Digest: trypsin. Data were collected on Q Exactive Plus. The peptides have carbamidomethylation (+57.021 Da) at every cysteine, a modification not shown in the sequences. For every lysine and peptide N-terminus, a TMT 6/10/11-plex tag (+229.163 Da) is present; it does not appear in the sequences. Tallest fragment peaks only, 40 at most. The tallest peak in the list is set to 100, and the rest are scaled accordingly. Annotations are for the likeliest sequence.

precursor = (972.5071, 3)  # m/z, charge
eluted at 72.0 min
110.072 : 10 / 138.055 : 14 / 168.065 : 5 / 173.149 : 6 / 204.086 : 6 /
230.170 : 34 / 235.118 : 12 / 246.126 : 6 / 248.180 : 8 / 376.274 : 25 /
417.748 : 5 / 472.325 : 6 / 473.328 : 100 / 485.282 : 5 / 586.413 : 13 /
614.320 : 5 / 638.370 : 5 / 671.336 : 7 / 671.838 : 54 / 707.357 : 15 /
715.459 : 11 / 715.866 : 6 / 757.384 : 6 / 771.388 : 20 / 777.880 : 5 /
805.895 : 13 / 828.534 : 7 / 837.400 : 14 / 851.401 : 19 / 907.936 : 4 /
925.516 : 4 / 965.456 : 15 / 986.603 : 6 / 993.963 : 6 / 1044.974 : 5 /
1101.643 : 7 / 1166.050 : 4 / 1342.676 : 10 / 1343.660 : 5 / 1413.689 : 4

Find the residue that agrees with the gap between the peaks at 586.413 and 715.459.
That is a gap of 129.046, so it matches glutamate (E) (residue mass 129.043).

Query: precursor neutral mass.
Multiplying (m/z − 1.00728) by 3 gives a neutral mass of 2914.499 Da.

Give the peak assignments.
376.274 y(1) +K, 473.328 y(2) +P, 586.413 y(3) +I, 715.459 y(4) +E, 828.534 y(5) +I, 986.603 y(7) +GT, 1101.643 y(8) +D, 417.748 b(3)++ +KCS, 614.320 b(6)++ +YTE, 1342.676 b(7) +D, 671.838 b(7)++, 1413.689 b(8) +A, 707.357 b(8)++, 771.388 b(9)++ +Q, 851.401 b(10)++ +C, 907.936 b(11)++ +I, 965.456 b(12)++ +D, 993.963 b(13)++ +G, 230.170 whole tag

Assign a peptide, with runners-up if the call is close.
1) KCSYTEDAQCIDGTIEIPK, probability 0.99

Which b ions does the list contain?
b3, b6, b7, b8, b9, b10, b11, b12 and b13.

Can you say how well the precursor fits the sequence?
theoretical_mz=972.5081; error=-1.0 ppm.

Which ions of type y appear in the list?
y1, y2, y3, y4, y5, y7 and y8.

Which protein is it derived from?
Beta-2-glycoprotein 1 (APOH, P17690), residues 306 to 324.